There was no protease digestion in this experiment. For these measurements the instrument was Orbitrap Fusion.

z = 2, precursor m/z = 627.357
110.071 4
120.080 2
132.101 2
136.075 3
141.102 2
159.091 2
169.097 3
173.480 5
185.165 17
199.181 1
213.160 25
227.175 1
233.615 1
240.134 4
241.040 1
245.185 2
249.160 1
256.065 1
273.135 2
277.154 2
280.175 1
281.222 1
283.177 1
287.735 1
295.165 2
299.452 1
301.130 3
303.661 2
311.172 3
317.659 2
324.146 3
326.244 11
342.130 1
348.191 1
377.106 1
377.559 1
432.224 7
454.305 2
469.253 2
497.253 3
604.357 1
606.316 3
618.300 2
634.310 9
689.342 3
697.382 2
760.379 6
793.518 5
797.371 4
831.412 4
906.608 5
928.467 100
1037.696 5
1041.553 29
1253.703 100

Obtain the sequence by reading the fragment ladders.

In neutral form, the 2+ precursor at m/z 627.357 has a mass of 1252.699 Da.

y-ion series, C-terminus onward, starting at 19.018 (water plus a proton):
y1 132.101: +113.083 = L/I
y2 295.165: +163.064 = Y
y3 432.224: +137.059 = H
y4 618.300: +186.076 = W
y5 689.342: +71.042 = A
y6 760.379: +71.037 = A
y7 831.412: +71.033 = A
y8 928.467: +97.055 = P
y9 1041.553: +113.086 = L/I
Delta (MH+ - last y): 212.15 = possibly L/I + V

The b ladder begins at 1.007 (a proton) and is read from the N-terminus:
b2 213.160: +212.153 = possibly L/I + V
b3 326.244: +113.084 = L/I

Reading, N- to C-terminus: [212.153]LPAAAWHYL (unresolved stretches are given as masses). I and L are not distinguished.

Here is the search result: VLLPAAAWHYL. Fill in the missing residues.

VL weighs 212.152, for the gap of 212.153.
Total: 1252.697 Da calculated, 1252.699 Da from the precursor.

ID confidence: 99%
Labelled peaks:
110.071: immonium H
132.101: y1
136.075: immonium Y
141.102: int PA-28
159.091: immonium W
169.097: int PA
185.165: a2
199.181: int LL-28
213.160: b2
227.175: int LL
240.134: int PAA
273.135: int HY-28
277.154: y2-18
295.165: y2
301.130: int HY
311.172: int PAAA
324.146: int WH
326.244: b3
432.224: y3
497.253: int PAAAW
618.300: y4
634.310: int PAAAWH
689.342: y5
760.379: y6
831.412: y7
928.467: y8
1041.553: y9
1253.703: prec